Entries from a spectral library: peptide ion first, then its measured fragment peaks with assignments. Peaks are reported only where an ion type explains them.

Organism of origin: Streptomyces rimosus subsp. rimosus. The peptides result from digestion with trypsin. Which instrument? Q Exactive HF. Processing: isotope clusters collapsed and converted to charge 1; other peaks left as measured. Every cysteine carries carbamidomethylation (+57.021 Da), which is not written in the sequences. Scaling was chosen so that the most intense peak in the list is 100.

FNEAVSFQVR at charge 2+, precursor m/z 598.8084
84.045 22 immonium E-H2O
101.072 16 immonium Q
102.056 31 immonium E
120.081 100 immonium F
175.119 65 y1
245.094 20 b2-NH3
262.119 39 b2
315.131 11 NEA internal
374.136 11 b3-NH3
391.162 11 b3
549.317 11 y4
636.348 78 y5
735.417 63 y6
806.455 55 y7
935.494 44 y8
Confidence: confident

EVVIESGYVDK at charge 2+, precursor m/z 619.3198
86.097 92 immonium L/I
102.056 8 a1
129.103 14 y1-H2O
130.087 4 y1-NH3
136.076 19 immonium Y
147.113 13 y1
185.165 27 VI-CO internal
201.124 100 a2
211.108 16 b2-H2O
213.160 12 VI internal
215.140 7 IE-CO internal
229.119 67 b2
243.134 10 IE internal
262.140 29 y2
308.126 12 SGY internal
310.177 17 b3-H2O
328.189 19 b3
342.202 5 VIE internal
361.209 25 y3
407.194 5 SGYV internal
437.168 9 ESGY internal
524.274 8 y4
581.295 16 y5
668.326 49 y6
779.359 17 y7-H2O
797.370 70 y7
910.455 60 y8
1009.523 38 y9
Confidence: confident

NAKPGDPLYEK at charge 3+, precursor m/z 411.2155
86.097 100 immonium L/I
87.056 21 a1
88.040 22 immonium D
102.056 15 immonium E
129.103 100 y1-H2O
130.087 35 y1-NH3
136.076 100 immonium Y
147.113 75 y1
158.093 20 a2
258.146 18 y2-H2O
270.109 42 PGD internal
276.156 21 y2
297.157 13 b3-NH3
439.220 58 y3
552.305 24 y4
583.285 15 b6
649.358 75 y5
803.391 40 y7-H2O
918.458 30 y8
Confidence: confident

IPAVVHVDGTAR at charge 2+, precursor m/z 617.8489
86.097 96 immonium L/I
110.072 12 immonium H
141.103 6 PA-CO internal
143.118 6 AV-CO internal
169.098 24 PA internal
171.113 4 AV internal
175.119 17 y1
183.150 10 a2
211.145 11 b2
237.135 5 VH internal
246.157 3 y2
264.171 3 b3-H2O
268.166 34 PAV internal
282.182 17 b3
353.256 11 a4
367.235 14 PAVV internal
381.251 11 b4
404.226 32 y4
504.293 6 PAVVH internal
512.783 7 y10²⁺
519.254 15 y5
755.382 83 y7
854.450 54 y8
953.518 27 y9
1024.553 23 y10
1121.609 100 y11
Confidence: confident

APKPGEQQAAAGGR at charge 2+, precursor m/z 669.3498
141.103 15 a2
169.098 14 b2
175.120 2 y1
226.156 24 PK internal
279.183 3 b3-H2O
297.193 11 b3
431.239 1 y5
502.273 2 y6
576.795 2 y12-NH3²⁺
630.340 2 y7
758.394 2 y8
944.464 7 y10
1041.510 100 y11
1169.606 28 y12
1266.667 8 y13
Confidence: confident